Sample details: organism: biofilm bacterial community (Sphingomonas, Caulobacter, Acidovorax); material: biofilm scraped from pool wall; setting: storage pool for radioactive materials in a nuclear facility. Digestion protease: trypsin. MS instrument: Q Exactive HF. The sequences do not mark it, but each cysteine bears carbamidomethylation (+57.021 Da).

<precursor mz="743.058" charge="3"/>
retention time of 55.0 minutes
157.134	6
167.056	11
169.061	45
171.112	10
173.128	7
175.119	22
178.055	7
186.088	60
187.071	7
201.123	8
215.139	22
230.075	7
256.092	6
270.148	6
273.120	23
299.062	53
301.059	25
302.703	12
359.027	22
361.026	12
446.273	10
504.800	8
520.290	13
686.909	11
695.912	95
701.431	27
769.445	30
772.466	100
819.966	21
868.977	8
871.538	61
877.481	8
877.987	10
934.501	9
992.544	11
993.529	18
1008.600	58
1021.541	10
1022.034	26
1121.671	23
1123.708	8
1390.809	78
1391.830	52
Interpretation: GQSSNDTFPTALHVAAALAVTR 0.45; or GQSSNDTFPTALHVAAAIAVTR 0.45
The sequence fits with Ile and with Leu.
Fragment assignments, assuming the first:
772.466  y8
695.912  y14 2+
1390.809  y14
871.538  y9
186.088  b2
1008.600  y10
169.061  b2-NH3
769.445  y15 2+
701.431  y7
1121.671  y11
273.120  b3
175.119  y1
819.966  y16 2+
520.290  int(PTALH)
686.909  y14-H2O 2+
171.112  int(VA)
446.273  y4
1021.541  y20 2+
877.987  y17 2+ M+1
934.501  y18 2+
868.977  y17-NH3 2+
201.123  int(VT)
504.800  y10 2+
877.481  y17 2+
173.128  int(VT-CO)
230.075  int(ND)
256.092  b3-NH3